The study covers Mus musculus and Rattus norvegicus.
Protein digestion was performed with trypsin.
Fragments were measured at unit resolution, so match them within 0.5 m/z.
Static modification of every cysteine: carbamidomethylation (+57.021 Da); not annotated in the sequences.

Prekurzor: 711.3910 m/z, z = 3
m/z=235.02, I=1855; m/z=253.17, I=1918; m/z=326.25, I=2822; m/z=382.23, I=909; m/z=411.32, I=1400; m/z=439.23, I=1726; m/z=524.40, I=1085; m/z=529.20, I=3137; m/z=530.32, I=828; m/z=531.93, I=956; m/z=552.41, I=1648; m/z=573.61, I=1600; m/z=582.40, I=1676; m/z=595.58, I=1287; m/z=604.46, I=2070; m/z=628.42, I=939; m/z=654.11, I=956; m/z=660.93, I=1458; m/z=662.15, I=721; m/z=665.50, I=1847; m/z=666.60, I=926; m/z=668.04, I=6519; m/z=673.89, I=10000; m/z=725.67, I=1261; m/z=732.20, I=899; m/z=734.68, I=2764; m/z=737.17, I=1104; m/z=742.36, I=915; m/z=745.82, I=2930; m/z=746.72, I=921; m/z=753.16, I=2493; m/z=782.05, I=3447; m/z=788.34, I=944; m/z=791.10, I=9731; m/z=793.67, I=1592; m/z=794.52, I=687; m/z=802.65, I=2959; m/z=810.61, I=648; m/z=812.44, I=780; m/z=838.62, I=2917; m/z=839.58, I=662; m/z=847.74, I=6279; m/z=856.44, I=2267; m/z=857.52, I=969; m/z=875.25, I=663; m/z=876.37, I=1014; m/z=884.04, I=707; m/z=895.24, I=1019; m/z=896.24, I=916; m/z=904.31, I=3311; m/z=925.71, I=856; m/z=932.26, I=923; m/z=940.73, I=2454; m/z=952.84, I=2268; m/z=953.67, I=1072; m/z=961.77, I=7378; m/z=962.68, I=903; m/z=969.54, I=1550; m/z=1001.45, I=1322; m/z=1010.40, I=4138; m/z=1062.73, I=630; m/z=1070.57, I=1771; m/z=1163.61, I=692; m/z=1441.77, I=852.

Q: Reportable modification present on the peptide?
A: No.

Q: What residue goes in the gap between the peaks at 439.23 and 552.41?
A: The residue mass of leucine or isoleucine (L/I) is 113.08, which matches the gap of 113.18.

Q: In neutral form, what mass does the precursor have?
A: With 1.00728 as the proton mass, (m/z − 1.00728) × 3 = 2131.151 Da.

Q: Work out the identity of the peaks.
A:
m/z 253.17: y2
m/z 382.23: y3
m/z 529.20: y4
m/z 628.42: y5
m/z 742.36: y6
m/z 856.44: y7
m/z 969.54: y8
m/z 1070.57: y9
m/z 604.46: y10(2+)
m/z 660.93: y11(2+)
m/z 734.68: y12(2+)
m/z 791.10: y13(2+)
m/z 847.74: y14(2+)
m/z 904.31: y15(2+)
m/z 961.77: y16(2+)
m/z 1010.40: y17(2+)
m/z 673.89: y17(3+)
m/z 326.25: b3
m/z 439.23: b4
m/z 552.41: b5
m/z 665.50: b6
m/z 812.44: b7
m/z 925.71: b8
m/z 1062.73: b9
m/z 531.93: b9(2+)
m/z 1163.61: b10
m/z 582.40: b10(2+)
m/z 753.16: b13(2+)
m/z 802.65: b14(2+)
m/z 876.37: b15(2+)
m/z 940.73: b16(2+)
m/z 782.05: y13-H2O(2+)
m/z 838.62: y14-H2O(2+)
m/z 573.61: b10-H2O(2+)
m/z 793.67: b14-H2O(2+)
m/z 411.32: a4
m/z 524.40: a5
m/z 530.32: y4 M+1
m/z 666.60: b6 M+1
m/z 857.52: y7 M+1

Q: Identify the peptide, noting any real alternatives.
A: LPDLIIFLHTLNNVFEPH
Certainty: very high
Alternatives: none found

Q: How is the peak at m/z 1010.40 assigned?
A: The ion y17(2+) gives the peak at m/z 1010.40; it corresponds to the last 17 residues (PDLIIFLHTLNNVFEPH), charge 2+.

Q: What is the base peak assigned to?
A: That's y17(3+) at m/z 673.89, in other words the last 17 residues (PDLIIFLHTLNNVFEPH), charge 3+.

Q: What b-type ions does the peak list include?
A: b3, b4, b5, b6, b7, b8, b9, b10, b13, b14, b15 and b16.